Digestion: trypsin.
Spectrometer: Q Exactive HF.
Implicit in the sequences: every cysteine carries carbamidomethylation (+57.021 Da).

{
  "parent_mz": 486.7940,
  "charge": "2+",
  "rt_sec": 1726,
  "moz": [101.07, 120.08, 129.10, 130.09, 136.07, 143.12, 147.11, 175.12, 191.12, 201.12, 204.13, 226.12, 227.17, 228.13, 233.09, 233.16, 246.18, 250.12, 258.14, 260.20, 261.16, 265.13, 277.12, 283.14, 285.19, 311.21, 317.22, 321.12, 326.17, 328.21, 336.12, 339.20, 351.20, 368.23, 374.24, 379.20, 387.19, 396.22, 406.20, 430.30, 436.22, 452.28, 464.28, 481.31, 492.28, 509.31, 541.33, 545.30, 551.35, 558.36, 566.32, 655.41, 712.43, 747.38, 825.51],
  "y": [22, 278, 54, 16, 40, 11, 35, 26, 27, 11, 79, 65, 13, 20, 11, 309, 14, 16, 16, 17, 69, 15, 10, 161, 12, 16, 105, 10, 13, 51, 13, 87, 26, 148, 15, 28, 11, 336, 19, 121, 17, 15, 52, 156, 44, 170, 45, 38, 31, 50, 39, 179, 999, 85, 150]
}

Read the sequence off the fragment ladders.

The precursor at m/z 486.7940, charge 2+, has a neutral mass of 971.573 Da.

y series, C-terminal end first, starting from the mass of water plus a proton (19.018):
y1 147.11: +128.09 = K
y2 204.13: +57.02 = G
y3 317.22: +113.09 = L/I
y4 430.30: +113.08 = L/I
y5 558.36: +128.06 = Q
y6 655.41: +97.05 = P
y7 712.43: +57.02 = G
y8 825.51: +113.08 = L/I
Between the last y ion and the whole peptide (MH+): 147.07 = F

The sequence assigned to this spectrum is FLGPQIIGK, and its computed mass is 971.580 Da. The mass differences alone cannot distinguish L from I.

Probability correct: 0.99
Fragment assignments: 147.11 is y1+; 204.13 is y2+; 317.22 is y3+; 430.30 is y4+; 558.36 is y5+; 655.41 is y6+; 328.21 is y6++; 712.43 is y7+; 825.51 is y8+; 261.16 is b2+; 129.10 is y1-H2O+; 130.09 is y1-NH3+; 541.33 is y5-NH3+; 233.16 is a2+; 226.12 is int. PQ; 227.17 is int. II; 283.14 is int. GPQ; 339.20 is int. PQI; 396.22 is int. LGPQ; 452.28 is int. PQII; 509.31 is int. PQIIG; 101.07 is imm. Q; 120.08 is imm. F